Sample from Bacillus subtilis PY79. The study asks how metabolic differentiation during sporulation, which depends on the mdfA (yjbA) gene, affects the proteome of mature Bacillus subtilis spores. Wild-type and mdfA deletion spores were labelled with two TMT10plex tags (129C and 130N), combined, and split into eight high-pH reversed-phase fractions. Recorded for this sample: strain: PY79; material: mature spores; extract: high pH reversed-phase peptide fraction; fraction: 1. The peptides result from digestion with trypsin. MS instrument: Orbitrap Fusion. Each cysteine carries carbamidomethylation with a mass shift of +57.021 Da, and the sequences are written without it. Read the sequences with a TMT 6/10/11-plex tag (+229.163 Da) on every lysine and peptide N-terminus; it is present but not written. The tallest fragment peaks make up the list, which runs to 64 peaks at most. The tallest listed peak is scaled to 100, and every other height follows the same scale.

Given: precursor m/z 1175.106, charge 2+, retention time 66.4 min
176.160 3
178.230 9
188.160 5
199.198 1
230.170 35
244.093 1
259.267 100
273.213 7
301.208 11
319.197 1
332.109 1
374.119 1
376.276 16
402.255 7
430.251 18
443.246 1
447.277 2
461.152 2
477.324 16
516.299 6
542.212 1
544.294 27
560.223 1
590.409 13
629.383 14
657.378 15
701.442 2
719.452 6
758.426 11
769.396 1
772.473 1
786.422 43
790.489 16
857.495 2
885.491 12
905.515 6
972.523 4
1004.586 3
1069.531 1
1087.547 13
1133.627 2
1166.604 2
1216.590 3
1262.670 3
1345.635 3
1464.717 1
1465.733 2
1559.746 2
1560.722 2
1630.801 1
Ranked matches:
1. AENLEVSDEEVDAELTK: 99%
Mods: only the fixed ones | Chemical formula: C94[13C]8H167N21[15N]2O39 | Explained intensity: 71%
Ions assigned:
y1+: 376.276
y2+: 477.324
y3+: 590.409
y4+: 719.452
y5+: 790.489
y6+: 905.515
y7+: 1004.586
y8+: 1133.627
y9+: 1262.670
y11+: 1464.717
b1+: 301.208
b2+: 430.251
b3+: 544.294
b4+: 657.378
b5+: 786.422
b6+: 885.491
b7+: 972.523
b8+: 1087.547
b9+: 1216.590
b10+: 1345.635
y4-H2O+: 701.442
y5-H2O+: 772.473
b5-NH3+: 769.396
b8-H2O+: 1069.531
a1+: 273.213
a2+: 402.255
a3+: 516.299
a4+: 629.383
a5+: 758.426
a6+: 857.495
precursor-NH3++: 1166.604
int(EN): 244.093
int(SDE): 332.109
int(DEE): 374.119
int(SDEE): 461.152
whole tag: 230.170